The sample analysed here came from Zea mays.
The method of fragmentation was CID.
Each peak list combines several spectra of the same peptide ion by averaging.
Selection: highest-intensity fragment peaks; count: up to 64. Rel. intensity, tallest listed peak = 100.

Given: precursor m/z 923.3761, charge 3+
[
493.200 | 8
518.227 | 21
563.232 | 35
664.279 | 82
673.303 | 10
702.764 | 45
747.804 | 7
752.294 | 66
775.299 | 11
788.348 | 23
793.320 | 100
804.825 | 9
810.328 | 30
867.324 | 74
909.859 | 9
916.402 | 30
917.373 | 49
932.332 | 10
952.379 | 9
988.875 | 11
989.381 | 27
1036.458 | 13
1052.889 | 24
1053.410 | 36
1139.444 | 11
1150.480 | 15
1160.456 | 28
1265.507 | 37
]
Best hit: DSVDKQNEDEDEVDDIEETADDSR
Probability correct: 90%
Mods: none | Elemental formula: C107H166N30O56 | Share of listed intensity explained: 76% | Cleavages seen: 10 of 23
Ions assigned:
y7	793.32
y6	664.28
b15++	867.32
b13++	752.29
parent-H2O+++	917.37
b12++	702.76
y11	1265.51
y5	563.23
b8	916.40
b10	1160.46
b18++	1052.89
y9++	518.23
y10	1150.48
y7-H2O	775.30
b6	673.30
y14++	804.83